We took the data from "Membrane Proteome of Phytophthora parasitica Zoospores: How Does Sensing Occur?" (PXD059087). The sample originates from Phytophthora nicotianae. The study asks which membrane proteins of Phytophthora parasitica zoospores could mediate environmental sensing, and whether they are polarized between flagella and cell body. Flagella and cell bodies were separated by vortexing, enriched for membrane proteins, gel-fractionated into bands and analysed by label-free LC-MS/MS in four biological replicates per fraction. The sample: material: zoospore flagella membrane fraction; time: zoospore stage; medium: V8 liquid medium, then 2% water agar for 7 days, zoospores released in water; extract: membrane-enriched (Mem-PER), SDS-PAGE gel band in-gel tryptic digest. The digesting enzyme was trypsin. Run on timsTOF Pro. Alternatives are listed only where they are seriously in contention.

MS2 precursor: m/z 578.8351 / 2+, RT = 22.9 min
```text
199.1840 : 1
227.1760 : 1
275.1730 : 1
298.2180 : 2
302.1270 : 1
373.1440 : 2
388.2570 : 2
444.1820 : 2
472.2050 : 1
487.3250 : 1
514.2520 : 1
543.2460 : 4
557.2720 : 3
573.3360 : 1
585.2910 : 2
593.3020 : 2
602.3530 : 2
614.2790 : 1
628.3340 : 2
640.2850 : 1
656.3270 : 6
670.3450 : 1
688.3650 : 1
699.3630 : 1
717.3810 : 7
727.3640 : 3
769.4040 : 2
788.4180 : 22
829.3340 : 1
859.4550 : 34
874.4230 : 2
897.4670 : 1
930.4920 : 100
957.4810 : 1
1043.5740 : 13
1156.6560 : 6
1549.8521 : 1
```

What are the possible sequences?
IIAAADDVIAGK
Est. probability: 0.99
Also possible: none close

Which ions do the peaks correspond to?
a2: 199.1840
b2: 227.1760
y3: 275.1730
y4: 388.2570
y5: 487.3250
y6: 602.3530
b7: 670.3450
y7-H2O: 699.3630
y7: 717.3810
y8: 788.4180
y9: 859.4550
y10: 930.4920
y11: 1043.5740
p: 1156.6560

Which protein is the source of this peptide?
fumarate hydratase (L914_11787, W2IPS7), residues 140 to 151; number of other genes with the same peptide: 2.

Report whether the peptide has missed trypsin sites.
None were missed.